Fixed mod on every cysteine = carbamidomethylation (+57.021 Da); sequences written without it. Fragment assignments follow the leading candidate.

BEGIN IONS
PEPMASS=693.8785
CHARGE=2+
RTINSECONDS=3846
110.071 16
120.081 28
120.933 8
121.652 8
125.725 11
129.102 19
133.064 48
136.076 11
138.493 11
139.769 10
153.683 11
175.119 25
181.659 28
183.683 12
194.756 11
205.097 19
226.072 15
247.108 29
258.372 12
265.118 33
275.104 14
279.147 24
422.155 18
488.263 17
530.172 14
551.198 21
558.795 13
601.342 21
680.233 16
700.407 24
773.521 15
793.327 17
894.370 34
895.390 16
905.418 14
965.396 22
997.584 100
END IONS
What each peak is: 175.119 = y_1; 488.263 = y_4; 601.342 = y_5; 700.407 = y_6; 997.584 = y_9; 205.097 = b_2; 120.081 = imm(F)
Best match: FGGQPTVVLGQQR
Certainty: 99%
Close rivals: none close
PTMs: none
Elemental formula: C61H99N19O18
Error: +0.6 ppm
Share of listed intensity explained: 31%
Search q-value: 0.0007
Neutral mass: 1385.742 Da
Order not shown by the fragments: F1-G2, G3-Q4, P5-V7, G10-Q12

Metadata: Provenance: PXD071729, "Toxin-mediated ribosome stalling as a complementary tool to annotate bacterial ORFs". Derived from Mycobacterium tuberculosis H37Rv. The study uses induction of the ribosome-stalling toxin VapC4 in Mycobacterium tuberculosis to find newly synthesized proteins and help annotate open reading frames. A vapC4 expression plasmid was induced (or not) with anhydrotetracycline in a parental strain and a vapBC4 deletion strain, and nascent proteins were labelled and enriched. The proteins were cleaved with trypsin. What were the spectra measured on? Orbitrap Eclipse.